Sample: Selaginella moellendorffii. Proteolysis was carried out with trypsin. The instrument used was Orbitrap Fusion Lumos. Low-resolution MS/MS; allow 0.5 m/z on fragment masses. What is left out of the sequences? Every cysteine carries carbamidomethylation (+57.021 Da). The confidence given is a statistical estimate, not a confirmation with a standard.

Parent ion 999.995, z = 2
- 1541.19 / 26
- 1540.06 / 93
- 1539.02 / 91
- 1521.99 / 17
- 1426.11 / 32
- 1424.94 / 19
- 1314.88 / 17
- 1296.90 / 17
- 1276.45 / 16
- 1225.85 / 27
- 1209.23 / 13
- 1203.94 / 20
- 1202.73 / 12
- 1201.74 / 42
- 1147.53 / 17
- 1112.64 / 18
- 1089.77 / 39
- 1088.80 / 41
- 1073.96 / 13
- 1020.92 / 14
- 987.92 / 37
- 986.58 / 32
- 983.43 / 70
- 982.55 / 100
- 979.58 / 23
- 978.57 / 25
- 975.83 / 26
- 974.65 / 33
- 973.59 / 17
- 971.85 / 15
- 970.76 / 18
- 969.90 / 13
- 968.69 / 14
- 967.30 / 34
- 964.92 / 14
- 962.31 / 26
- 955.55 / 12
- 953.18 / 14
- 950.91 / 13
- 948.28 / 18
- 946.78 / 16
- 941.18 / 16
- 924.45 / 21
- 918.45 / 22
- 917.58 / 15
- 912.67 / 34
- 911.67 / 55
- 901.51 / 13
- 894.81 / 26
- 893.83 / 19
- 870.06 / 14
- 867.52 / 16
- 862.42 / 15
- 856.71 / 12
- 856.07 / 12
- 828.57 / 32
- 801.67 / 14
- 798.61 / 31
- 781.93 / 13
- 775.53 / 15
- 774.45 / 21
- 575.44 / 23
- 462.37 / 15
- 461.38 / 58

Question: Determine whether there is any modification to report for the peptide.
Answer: No.

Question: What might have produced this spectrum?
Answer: TDPDAANLINSLAQNPPTF
Posterior probability: 0.99
Other contenders: none found

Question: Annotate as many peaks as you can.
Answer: 1540.06 [b15 isotope] | 1539.02 [b15] | 461.38 [y4] | 911.67 [b9] | 1201.74 [y11] | 1088.80 [y10] | 912.67 [b9 isotope] | 974.65 [y9] | 798.61 [b8] | 1225.85 [b12] | 975.83 [y9 isotope] | 575.44 [y5] | 774.45 [y7] | 1424.94 [b14] | 1112.64 [b11] | 1296.90 [b13 or y12-H2O] | 1314.88 [y12] | 1521.99 [b15-NH3] | 462.37 [y4 isotope] | 1202.73 [y11 isotope]

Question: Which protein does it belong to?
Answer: Peroxidase (SELMODRAFT_145932, D8RCJ2), residues 276 to 294; number of other genes with the same peptide: 2.